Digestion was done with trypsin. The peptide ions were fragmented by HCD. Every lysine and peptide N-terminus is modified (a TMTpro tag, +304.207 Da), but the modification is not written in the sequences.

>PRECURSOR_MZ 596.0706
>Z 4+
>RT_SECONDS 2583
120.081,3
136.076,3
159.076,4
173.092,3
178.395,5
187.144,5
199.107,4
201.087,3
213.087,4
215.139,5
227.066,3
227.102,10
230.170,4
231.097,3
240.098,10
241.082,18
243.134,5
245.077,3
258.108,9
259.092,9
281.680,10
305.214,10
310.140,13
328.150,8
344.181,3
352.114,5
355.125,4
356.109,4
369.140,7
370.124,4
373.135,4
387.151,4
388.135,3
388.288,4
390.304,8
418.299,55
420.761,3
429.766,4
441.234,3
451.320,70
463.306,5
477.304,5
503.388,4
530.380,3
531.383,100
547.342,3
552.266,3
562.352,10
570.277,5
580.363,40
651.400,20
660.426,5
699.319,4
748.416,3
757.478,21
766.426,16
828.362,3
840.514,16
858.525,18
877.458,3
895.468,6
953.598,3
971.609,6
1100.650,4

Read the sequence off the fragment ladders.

A precursor at m/z 596.0706 with charge 4+ means a neutral mass of 2380.253 Da.

y series from the C-terminal end, starting value H2O + H+ (19.018):
y1 451.320: +432.302 = K(+304.21)
y2 580.363: +129.043 = E
y3 651.400: +71.037 = A
y4 766.426: +115.026 = D
y5 895.468: +129.042 = E
Subtracting the last y ion from MH+: 1485.79 = unidentified residues

b series, N-terminal residue first, counted from a proton (1.007):
b1 418.299: +417.292 = L/I with the terminal +304.21
b2 531.383: +113.084 = L/I
b4 757.478: +226.095 = a gap, perhaps E + P
b5 858.525: +101.047 = T
b6 971.609: +113.084 = L/I
b7 1100.650: +129.041 = E

Given the precursor mass, the b ion at 1100.650 and the y ion at 895.468 break bonds that are 386.15 apart: unidentified residues

Combined: LL<gap 226.095>TLE<gap 386.15>EDAEK. These steps give only the mass of each gap. L stands for leucine or isoleucine, which have the same mass.

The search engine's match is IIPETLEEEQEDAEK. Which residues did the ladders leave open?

- PE: calculated 226.095, observed 226.095
- EEQ: calculated 386.144, observed 386.15
Calculated mass 2380.251 Da; observed 2380.253 Da.

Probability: 0.99
Peak identities:
y1: 451.320
y2: 580.363
y3: 651.400
y4: 766.426
y5: 895.468
b1: 418.299
b2: 531.383
b4: 757.478
b5: 858.525
b6: 971.609
b7: 1100.650
y2-H2O: 562.352
y2-H2O++: 281.680
y4-H2O: 748.416
y5-H2O: 877.458
b5-H2O: 840.514
b6-H2O: 953.598
a1: 390.304
a2: 503.388
int(AE-CO): 173.092
int(TL-CO): 187.144
int(PE-CO): 199.107
int(AE): 201.087
int(ET-H2O): 213.087
int(TL): 215.139
int(ED-H2O): 227.066
int(PE): 227.102
int(ET): 231.097
int(EQ-H2O): 240.098
int(EE-H2O): 241.082
int(LE): 243.134
int(ED): 245.077
int(EQ): 258.108
int(EE): 259.092
int(PET-H2O): 310.140
int(PET): 328.150
int(ETL): 344.181
int(QED-H2O): 355.125
int(EEQ-H2O): 369.140
int(EEE-H2O): 370.124
int(QED): 373.135
int(EEQ): 387.151
int(EEE): 388.135
int(IPET): 441.234
int(PETLE): 570.277
int(PETLEE): 699.319
cleaved tag: 305.214